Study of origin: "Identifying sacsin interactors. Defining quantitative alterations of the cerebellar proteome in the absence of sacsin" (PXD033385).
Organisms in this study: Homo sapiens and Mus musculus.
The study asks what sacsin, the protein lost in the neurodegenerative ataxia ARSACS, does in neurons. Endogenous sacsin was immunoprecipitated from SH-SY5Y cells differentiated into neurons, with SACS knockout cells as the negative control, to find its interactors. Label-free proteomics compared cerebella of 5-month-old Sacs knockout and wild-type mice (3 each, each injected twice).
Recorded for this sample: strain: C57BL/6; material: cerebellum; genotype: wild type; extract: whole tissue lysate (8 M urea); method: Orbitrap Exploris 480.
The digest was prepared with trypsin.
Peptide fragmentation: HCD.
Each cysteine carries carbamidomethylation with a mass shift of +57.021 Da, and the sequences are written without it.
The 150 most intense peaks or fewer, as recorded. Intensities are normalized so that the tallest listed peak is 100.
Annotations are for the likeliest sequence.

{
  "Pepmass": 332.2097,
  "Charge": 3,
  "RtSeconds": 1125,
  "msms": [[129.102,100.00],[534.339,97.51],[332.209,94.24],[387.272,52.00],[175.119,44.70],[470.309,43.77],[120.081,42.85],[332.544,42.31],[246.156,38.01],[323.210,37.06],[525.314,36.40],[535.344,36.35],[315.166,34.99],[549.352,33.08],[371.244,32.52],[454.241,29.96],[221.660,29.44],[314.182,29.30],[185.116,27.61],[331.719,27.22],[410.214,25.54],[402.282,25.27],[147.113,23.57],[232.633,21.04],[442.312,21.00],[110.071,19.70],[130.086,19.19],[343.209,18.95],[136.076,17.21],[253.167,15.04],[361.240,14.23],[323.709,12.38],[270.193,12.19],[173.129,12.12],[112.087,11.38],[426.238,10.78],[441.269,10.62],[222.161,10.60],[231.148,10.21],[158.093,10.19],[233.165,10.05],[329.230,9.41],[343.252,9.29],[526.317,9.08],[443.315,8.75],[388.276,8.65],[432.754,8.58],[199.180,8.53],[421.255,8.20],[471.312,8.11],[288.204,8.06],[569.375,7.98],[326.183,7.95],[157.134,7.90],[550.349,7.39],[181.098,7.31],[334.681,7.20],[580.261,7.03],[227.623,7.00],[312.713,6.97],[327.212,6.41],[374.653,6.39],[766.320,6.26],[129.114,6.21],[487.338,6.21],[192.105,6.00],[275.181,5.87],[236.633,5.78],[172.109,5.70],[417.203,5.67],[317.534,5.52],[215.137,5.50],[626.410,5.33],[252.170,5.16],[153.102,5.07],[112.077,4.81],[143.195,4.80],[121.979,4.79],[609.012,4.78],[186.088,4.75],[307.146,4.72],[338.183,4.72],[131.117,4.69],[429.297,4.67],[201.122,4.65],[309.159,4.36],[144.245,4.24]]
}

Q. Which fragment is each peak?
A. 112.087 imm(R-NH3), 129.114 imm(R), 158.093 y1-NH3, 172.109 y3^2+, 175.119 y1, 246.156 y2, 253.167 b2-NH3, 270.193 b2, 326.183 y3-NH3, 332.209 prec^3+, 332.544 prec^3+ 13C, 343.209 y3, 371.244 b3, 432.754 y8-NH3^2+, 441.269 y8^2+, 442.312 a4, 443.315 a4 13C, 470.309 b4, 471.312 b4 13C, 525.314 y5, 526.317 y5 13C, 569.375 b5

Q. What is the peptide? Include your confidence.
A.
1. LRTVVT[-18.0106]PAR | very likely

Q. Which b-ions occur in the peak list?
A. b2, b3, b4 and b5.

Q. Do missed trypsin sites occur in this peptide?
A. Yes; the enzyme missed 1, after R2.

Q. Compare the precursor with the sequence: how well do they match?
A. Theoretical m/z 332.2101; mass error -1.1 ppm.

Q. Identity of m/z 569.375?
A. The peak at m/z 569.375 belongs to b5, i.e. the first 5 residues (LRTVV), charge 1+.